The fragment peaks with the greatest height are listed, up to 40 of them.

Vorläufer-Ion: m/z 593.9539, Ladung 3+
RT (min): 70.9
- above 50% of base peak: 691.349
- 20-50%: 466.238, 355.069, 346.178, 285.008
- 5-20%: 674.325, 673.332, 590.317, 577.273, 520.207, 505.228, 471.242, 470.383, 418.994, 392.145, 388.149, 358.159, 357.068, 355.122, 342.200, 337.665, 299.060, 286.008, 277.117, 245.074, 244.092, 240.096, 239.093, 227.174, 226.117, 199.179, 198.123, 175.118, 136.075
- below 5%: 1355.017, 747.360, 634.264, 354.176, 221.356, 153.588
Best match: ILDEFEQDVPQGAYR
Match probability: 99%
Modifications: none | Molecular formula: C79H118N20O27 | Monoisotopic mass: 1778.8475 Da | Matched intensity: 66% | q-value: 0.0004 | Organism: Nitrospira moscoviensis | Stretches of unproven order: F5-V9, P10-Q11, G12-Y14
Peaks accounted for:
y6: 691.35
y6²⁺: 346.18
y4: 466.24
Y immonium: 136.08
a2: 199.18
y1: 175.12
internal DEF: 392.15
internal PQ: 226.12
internal DE: 245.07
internal QD: 244.09
internal EF: 277.12
y5-NH3: 577.27
b2: 227.17
b3: 342.20
internal LDEF: 505.23
internal PQ-CO: 198.12
internal LDE: 358.16
b4: 471.24
y6-NH3: 674.33
y6-NH3²⁺: 337.67
internal PQGA: 354.18

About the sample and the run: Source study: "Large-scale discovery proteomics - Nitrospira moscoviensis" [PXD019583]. Sample: Nitrospira moscoviensis. Recorded for this sample: run type: fraction series; strain: M-1; genome: NZ_CP011801.1; material: cells; medium: NOB mineral salts medium with nitrite; setting: membrane bioreactor, steady state; extract: soluble protein fraction, high pH reversed-phase fractionated; fraction: high pH fraction 3. Protein cleavage by trypsin. The data come from Q Exactive.